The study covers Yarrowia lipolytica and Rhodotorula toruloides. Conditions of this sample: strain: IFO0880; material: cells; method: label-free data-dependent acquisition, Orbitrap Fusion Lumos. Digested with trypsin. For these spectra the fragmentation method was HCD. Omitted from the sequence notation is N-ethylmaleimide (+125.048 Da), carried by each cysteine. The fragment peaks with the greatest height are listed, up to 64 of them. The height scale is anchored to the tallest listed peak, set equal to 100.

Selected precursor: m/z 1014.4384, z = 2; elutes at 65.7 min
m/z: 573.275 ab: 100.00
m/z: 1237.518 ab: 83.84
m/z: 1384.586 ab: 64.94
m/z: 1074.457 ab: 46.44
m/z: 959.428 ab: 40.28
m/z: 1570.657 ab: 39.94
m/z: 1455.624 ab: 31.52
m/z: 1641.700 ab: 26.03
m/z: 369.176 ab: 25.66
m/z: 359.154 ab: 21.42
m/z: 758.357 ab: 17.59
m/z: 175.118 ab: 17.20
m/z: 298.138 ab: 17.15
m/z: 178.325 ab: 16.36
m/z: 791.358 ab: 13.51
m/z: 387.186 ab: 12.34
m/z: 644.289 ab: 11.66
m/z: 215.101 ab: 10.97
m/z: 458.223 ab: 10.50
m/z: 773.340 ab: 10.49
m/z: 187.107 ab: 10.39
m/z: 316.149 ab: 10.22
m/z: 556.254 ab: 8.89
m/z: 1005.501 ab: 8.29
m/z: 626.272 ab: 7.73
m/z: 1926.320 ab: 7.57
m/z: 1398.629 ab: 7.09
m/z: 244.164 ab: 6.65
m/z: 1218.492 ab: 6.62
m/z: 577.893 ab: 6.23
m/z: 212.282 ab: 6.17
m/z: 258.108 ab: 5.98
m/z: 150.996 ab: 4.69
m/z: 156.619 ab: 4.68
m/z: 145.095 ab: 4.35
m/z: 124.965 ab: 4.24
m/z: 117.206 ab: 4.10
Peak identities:
175.118 y1 +R
573.275 y4 +PWD
758.357 y6 +GQ
959.428 y8 +SN
1074.457 y9 +D
1237.518 y10 +Y
1384.586 y11 +F
1570.657 y13 +DA
1641.700 y14 +A
215.101 b2 +DV
316.149 b3 +T
387.186 b4 +A
458.223 b5 +A
644.289 b7 +DA
791.358 b8 +F
556.254 y4-NH3
298.138 b3-H2O
369.176 b4-H2O
626.272 b7-H2O
773.340 b8-H2O
187.107 a2
258.108 internal AAD
359.154 internal TAAD
Top candidate: DVTAADAFYDSNGQPWDR
Conf.: 99%
Runners-up: n/a
PTMs: none; Elemental formula: C88H122N24O32; Mass error: -1.7 ppm; Bonds covered: 11 of 17; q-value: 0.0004; Protein: Required for respiratory growth protein 9, mitochondrial (FGENESH: predicted gene_18.74, A0A0K3CS48); Location: 387-404; Protein's organism: Rhodotorula toruloides; Measured neutral mass: 2026.862 Da